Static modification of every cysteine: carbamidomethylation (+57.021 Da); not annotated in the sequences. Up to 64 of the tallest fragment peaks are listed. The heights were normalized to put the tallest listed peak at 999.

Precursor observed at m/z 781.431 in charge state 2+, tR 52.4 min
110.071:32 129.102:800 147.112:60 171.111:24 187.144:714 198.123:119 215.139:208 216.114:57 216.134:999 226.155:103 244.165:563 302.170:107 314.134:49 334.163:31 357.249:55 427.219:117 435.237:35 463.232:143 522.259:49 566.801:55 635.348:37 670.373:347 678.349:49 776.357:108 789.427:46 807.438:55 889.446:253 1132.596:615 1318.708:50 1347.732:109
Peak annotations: 110.071 = imm(H), 129.102 = y1-H2O, 147.112 = y1, 187.144 = a2, 198.123 = int(SK-H2O), 215.139 = b2, 216.134 = int(SK), 226.155 = y2-H2O, 244.165 = y2, 302.170 = b3, 314.134 = int(PSE), 357.249 = y3, 427.219 = int(PSEL), 463.232 = int(PVEH), 566.801 = y10^2, 670.373 = y6, 789.427 = y7-H2O, 807.438 = y7, 1132.596 = y10, 1318.708 = b12, 1347.732 = y12
Top hit: TISKPVEHPSELPK
Chance of being right: 99%
Modified residues: none; Elemental formula: C70H116N18O22; Matched intensity: 89%; Bonds covered: 8 of 13; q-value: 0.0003; Precursor neutral mass: 1560.847 Da

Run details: This sample is of Glycine max origin. Soybean seeds were inoculated with the rhizobacteria Rhizobium sp. SL42, Hydrogenophaga sp. SL48, or both, with or without Bradyrhizobium japonicum, and grown under optimal or 150 mM NaCl conditions. Leaf proteomes were compared between inoculated and control plants to study growth promotion and salt stress responses. Sample details: material: leaf; setting: growth chamber, vermiculite; time: 28 days after planting. Proteolysis was carried out with trypsin. The experiment used Q Exactive HF as its mass spectrometer.